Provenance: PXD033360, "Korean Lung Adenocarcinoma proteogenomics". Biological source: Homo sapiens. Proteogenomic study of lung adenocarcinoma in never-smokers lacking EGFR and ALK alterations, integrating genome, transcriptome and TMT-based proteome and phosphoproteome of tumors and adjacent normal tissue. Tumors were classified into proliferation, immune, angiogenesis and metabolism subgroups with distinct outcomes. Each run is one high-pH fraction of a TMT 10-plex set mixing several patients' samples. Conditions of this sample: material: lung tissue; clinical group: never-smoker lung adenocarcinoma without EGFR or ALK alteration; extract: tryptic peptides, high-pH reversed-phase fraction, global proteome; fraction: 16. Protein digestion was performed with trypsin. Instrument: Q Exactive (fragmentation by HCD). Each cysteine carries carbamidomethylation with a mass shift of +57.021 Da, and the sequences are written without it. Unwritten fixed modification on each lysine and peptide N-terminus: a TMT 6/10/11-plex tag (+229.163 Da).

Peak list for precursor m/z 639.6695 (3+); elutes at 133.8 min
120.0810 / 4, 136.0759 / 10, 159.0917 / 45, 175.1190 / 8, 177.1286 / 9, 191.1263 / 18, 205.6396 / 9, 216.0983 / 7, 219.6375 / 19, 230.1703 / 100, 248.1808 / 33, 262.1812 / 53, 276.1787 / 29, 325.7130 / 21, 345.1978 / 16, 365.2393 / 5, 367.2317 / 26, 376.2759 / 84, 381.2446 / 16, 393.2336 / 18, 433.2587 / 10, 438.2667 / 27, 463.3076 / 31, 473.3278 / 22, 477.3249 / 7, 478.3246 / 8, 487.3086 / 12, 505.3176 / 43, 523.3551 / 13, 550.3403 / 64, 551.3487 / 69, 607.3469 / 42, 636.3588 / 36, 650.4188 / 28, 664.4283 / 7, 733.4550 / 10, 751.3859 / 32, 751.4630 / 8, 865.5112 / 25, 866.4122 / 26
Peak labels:
376.2759	y1 +K
505.3176	y2 +E
636.3588	y3 +M
751.3859	y4 +D
866.4122	y5 +D
367.2317	b1 +H
650.4188	b4 +GII
325.7130	b4^2
751.4630	b5 +T
865.5112	b6 +N
433.2587	b6^2
487.3086	y2-H2O
733.4550	b5-H2O
159.0917	imm W
230.1703	tag ion
Rank 1: HGIITNWDDMEK
Posterior probability: 99%
Close rivals: none in contention
Formula: C79[13C]8H135N19[15N]2O25S; Calculated monoisotopic mass: 1915.9868 Da; Explained intensity: 48%; Cleavages seen: 9 of 11; Residues whose order the peaks leave open: G2-I4